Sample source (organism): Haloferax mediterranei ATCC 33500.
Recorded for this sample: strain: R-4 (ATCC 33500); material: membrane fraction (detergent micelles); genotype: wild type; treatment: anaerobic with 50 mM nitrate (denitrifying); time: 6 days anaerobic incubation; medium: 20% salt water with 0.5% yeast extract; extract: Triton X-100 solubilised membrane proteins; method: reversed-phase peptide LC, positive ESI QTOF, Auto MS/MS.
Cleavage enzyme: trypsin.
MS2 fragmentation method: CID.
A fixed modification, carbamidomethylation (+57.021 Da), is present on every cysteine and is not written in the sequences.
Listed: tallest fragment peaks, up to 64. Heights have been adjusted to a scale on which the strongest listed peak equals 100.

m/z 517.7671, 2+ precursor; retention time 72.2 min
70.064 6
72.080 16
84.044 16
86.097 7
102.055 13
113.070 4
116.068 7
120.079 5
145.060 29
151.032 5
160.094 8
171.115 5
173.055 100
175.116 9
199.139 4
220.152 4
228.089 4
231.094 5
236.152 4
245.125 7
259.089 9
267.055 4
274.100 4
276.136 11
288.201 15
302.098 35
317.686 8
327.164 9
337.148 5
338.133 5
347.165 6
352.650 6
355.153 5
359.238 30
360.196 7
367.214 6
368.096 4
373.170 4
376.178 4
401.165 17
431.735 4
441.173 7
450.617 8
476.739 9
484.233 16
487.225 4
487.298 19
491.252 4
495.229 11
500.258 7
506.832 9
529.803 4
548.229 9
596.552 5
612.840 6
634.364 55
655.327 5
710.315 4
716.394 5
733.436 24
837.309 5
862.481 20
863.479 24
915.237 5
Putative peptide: (+43.01)-EEVFQALR
Match probability: 90%
Monoisotopic mass: 1033.5193 Da
Mass error: +0.4 ppm
Bonds covered: 7 of 7
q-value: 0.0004
Taxon: Haloferax mediterranei
Measured neutral mass: 1033.520 Da
Stretches of unproven order: none
Annotation:
175.116	y1
288.201	y2
359.238	y3
487.298	y4
634.364	y5
317.686	y5(2+)
733.436	y6
367.214	y6(2+)
862.481	y7
431.735	y7(2+)
173.055	b1
302.098	b2
401.165	b3
548.229	b4
145.060	a1
274.100	a2
373.170	a3
72.080	imm(V)
84.044	imm(E-H2O)
86.097	imm(L/I)
102.055	imm(E)
120.079	imm(F)